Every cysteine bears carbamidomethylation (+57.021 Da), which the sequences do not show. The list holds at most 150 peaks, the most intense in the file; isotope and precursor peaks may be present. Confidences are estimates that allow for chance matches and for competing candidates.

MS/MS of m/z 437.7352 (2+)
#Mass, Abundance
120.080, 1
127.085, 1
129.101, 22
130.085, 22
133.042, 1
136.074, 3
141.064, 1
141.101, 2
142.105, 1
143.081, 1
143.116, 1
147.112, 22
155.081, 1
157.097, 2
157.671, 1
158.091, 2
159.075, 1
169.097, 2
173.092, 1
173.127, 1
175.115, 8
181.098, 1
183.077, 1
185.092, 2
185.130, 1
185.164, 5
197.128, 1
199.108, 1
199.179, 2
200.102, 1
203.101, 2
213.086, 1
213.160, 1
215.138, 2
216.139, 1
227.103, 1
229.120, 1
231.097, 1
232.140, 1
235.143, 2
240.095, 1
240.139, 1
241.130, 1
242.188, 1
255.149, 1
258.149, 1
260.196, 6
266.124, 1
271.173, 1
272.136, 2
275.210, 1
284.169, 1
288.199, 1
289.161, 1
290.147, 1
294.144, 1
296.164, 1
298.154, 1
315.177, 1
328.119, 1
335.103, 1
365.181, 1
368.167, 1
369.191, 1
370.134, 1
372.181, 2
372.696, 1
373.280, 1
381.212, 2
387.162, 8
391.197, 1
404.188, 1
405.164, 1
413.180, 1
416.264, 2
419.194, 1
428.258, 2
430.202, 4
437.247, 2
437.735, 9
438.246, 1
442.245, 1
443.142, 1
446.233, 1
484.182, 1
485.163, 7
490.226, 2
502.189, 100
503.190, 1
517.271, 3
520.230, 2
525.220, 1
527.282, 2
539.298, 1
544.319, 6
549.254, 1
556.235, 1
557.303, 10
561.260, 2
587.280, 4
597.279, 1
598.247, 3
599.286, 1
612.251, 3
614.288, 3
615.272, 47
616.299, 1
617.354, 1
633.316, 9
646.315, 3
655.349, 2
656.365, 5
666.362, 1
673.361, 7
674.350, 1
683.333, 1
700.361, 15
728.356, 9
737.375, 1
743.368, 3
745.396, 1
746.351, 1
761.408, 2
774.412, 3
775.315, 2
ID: RDDDIIK [0.98]
Formula: C36H63N11O14 | Calculated mass: 873.4556 Da | Error: +0.3 ppm | Explained intensity: 62% | Bonds covered: 5 of 6 | From protein: Lipid droplet-associated hydrolase (Ldah, Q8BVA5) | Protein's organism: Mus musculus | Observed mass: 873.456 Da
Assignments: y1-H2O = 129.101; y1-NH3 = 130.085; y1 = 147.112; y2-H2O = 242.188; y2 = 260.196; b2 = 272.136; b3-NH3 = 370.134; y3 = 373.280; b3 = 387.162; parent++ = 437.735; b4-H2O = 484.182; b4-NH3 = 485.163; b4 = 502.189; b4 13C = 503.190; a5 = 587.280; b5-NH3 = 598.247; b5 = 615.272; a6 = 700.361; b6 = 728.356

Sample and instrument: Sample from Mus musculus. The protein sample was treated with trypsin for digestion. Spectra were acquired by HCD fragmentation; the instrument was Orbitrap Fusion Lumos.